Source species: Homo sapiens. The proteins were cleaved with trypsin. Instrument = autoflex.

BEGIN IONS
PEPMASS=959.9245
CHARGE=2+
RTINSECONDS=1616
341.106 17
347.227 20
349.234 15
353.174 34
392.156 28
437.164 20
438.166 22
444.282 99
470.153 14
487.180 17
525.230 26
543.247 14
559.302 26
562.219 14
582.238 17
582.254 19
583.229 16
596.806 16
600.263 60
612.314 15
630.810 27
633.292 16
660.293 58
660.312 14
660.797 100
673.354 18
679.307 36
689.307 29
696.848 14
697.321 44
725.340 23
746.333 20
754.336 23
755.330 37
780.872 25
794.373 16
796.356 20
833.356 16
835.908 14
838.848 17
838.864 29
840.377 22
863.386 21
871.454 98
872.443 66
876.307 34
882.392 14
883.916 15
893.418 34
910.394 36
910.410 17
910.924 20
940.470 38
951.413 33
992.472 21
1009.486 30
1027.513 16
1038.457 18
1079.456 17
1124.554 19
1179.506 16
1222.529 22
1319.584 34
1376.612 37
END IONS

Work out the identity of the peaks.
347.227 [y3], 444.282 [y4], 525.230 [b5-H2O], 543.247 [b5], 559.302 [y5], 582.254 [b6-H2O], 583.229 [b6-NH3], 600.263 [b6], 660.293 [y12^2+], 673.354 [y6], 679.307 [b7-H2O], 697.321 [b7], 746.333 [y14^2+], 794.373 [b8], 838.864 [y16^2+], 863.386 [b9-H2O], 871.454 [y8], 910.924 [precursor-H3PO4^2+], 940.470 [y9-H3PO4], 951.413 [precursor-NH3^2+], 1027.513 [y10-H3PO4], 1038.457 [y9], 1124.554 [y11-H3PO4], 1222.529 [y11], 1319.584 [y12], 1376.612 [y13]

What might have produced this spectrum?
ELQGDGPPSS[+79.9663]PTNDPTVK, probability 98%

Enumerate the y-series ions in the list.
y3, y4, y5, y6, y8, y9, y11, y12, y13, y14 and y16.